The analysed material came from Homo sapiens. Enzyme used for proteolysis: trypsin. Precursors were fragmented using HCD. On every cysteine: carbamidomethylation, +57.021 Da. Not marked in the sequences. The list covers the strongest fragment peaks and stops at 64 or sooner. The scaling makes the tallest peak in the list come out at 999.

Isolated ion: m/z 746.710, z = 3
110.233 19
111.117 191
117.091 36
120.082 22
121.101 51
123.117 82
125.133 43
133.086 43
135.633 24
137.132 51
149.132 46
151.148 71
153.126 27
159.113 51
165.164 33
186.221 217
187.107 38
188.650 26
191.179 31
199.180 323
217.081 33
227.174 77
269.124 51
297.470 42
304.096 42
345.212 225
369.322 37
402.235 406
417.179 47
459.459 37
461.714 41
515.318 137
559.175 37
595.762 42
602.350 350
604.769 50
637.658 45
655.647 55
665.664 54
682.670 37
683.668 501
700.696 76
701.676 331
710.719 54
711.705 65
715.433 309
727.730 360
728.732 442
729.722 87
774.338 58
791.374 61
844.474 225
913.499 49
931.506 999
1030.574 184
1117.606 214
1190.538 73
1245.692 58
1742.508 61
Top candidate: LLDGMNFMAQSVSELSLGPTK [0.99]
PTMs: none | Chemical formula: C97H160N24O32S2 | Explained intensity: 52% | Bond coverage: 11 of 20 | Protein's organism: Homo sapiens | Neutral mass: 2237.108 Da
Fragment annotation: 345.21 y3, 402.24 y4, 515.32 y5, 602.35 y6, 715.43 y7, 844.47 y8, 931.51 y9, 1030.57 y10, 1117.61 y11, 227.17 b2, 791.37 b7, 913.50 y9-H2O, 1190.54 b11-H2O, 199.18 a2, 159.11 SV-CO internal, 187.11 SV internal, 217.08 SE internal, 304.10 DGM internal, 417.18 LDGM internal, 120.08 F immonium